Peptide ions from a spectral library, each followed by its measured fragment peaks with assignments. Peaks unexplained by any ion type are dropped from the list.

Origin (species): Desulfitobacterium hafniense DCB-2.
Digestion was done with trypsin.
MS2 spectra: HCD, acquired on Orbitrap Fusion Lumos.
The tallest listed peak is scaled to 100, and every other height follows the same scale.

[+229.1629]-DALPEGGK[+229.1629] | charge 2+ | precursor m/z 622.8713
moz:199.109, int:2, annotation:internal PE-CO
moz:227.104, int:3, annotation:internal PE
moz:230.172, int:35, annotation:intact tag
moz:345.200, int:44, annotation:b1
moz:358.714, int:2, annotation:y5 2+
moz:376.279, int:7, annotation:y1
moz:388.242, int:28, annotation:a2
moz:415.254, int:2, annotation:y6 2+
moz:416.238, int:70, annotation:b2
moz:433.301, int:6, annotation:y2
moz:490.322, int:28, annotation:y3
moz:501.327, int:23, annotation:a3
moz:529.322, int:52, annotation:b3
moz:601.354, int:2, annotation:y4-H2O
moz:613.866, int:2, annotation:p-H2O 2+
moz:619.366, int:10, annotation:y4
moz:698.407, int:3, annotation:y5-H2O
moz:716.419, int:100, annotation:y5
moz:727.424, int:3, annotation:a5
moz:755.419, int:7, annotation:b5
moz:812.441, int:2, annotation:b6
moz:829.504, int:12, annotation:y6
moz:900.542, int:14, annotation:y7
Confidence in the match: 0.99

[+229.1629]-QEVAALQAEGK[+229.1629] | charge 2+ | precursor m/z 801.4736
moz:230.172, int:100, annotation:intact tag
moz:242.152, int:8, annotation:internal LQ
moz:330.237, int:25, annotation:a1
moz:358.232, int:44, annotation:b1
moz:376.279, int:22, annotation:y1
moz:433.301, int:55, annotation:y2
moz:459.280, int:22, annotation:a2
moz:487.275, int:82, annotation:b2
moz:558.349, int:15, annotation:a3
moz:562.344, int:24, annotation:y3
moz:586.344, int:53, annotation:b3
moz:629.386, int:8, annotation:a4
moz:633.382, int:33, annotation:y4
moz:657.382, int:70, annotation:b4
moz:700.426, int:6, annotation:a5
moz:728.419, int:71, annotation:b5
moz:744.414, int:11, annotation:y5-NH3
moz:761.441, int:27, annotation:y5
moz:792.959, int:6, annotation:p-NH3 2+
moz:841.504, int:31, annotation:b6
moz:874.525, int:27, annotation:y6
moz:945.563, int:22, annotation:y7
moz:969.563, int:34, annotation:b7
moz:1016.601, int:28, annotation:y8
moz:1040.599, int:10, annotation:b8
moz:1115.669, int:11, annotation:y9
moz:1169.644, int:11, annotation:b9
moz:1244.705, int:8, annotation:y10
Confidence in the match: 0.99

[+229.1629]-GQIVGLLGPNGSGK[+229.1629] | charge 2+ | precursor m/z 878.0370
moz:230.172, int:63, annotation:intact tag
moz:259.199, int:5, annotation:a1
moz:269.126, int:6, annotation:internal GPN
moz:270.183, int:5, annotation:internal IVG
moz:287.194, int:21, annotation:b1
moz:376.279, int:16, annotation:y1
moz:387.258, int:33, annotation:a2
moz:415.254, int:100, annotation:b2
moz:433.301, int:26, annotation:y2
moz:500.343, int:56, annotation:a3
moz:520.334, int:14, annotation:y3
moz:528.338, int:65, annotation:b3
moz:577.355, int:24, annotation:y4
moz:599.413, int:12, annotation:a4
moz:627.407, int:45, annotation:b4
moz:674.370, int:7, annotation:y5-NH3
moz:684.429, int:90, annotation:b5
moz:691.398, int:6, annotation:y5
moz:769.519, int:29, annotation:a6
moz:788.452, int:40, annotation:y6
moz:797.514, int:60, annotation:b6
moz:845.473, int:70, annotation:y7
moz:910.599, int:30, annotation:b7
moz:958.558, int:37, annotation:y8
moz:967.618, int:17, annotation:b8
moz:1071.642, int:12, annotation:y9
moz:1111.639, int:10, annotation:y10-NH3
moz:1128.665, int:28, annotation:y10
moz:1227.734, int:18, annotation:y11
Confidence in the match: 0.99

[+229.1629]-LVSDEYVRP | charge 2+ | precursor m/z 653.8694
moz:112.088, int:7, annotation:imm. R-NH3
moz:116.071, int:7, annotation:y1
moz:136.077, int:33, annotation:imm. Y
moz:230.172, int:100, annotation:intact tag
moz:255.147, int:16, annotation:y2-NH3
moz:272.174, int:7, annotation:y2
moz:293.115, int:6, annotation:internal EY
moz:315.262, int:18, annotation:a1
moz:332.111, int:10, annotation:internal SDE
moz:343.257, int:34, annotation:b1
moz:442.326, int:19, annotation:b2
moz:529.359, int:7, annotation:b3
moz:534.308, int:18, annotation:y4
moz:644.387, int:50, annotation:b4
moz:663.351, int:38, annotation:y5
moz:745.435, int:15, annotation:a5
moz:773.430, int:55, annotation:b5
moz:865.411, int:14, annotation:y7
moz:908.499, int:14, annotation:a6
moz:936.494, int:30, annotation:b6
moz:964.480, int:19, annotation:y8
moz:1035.559, int:6, annotation:b7
Confidence in the match: 0.99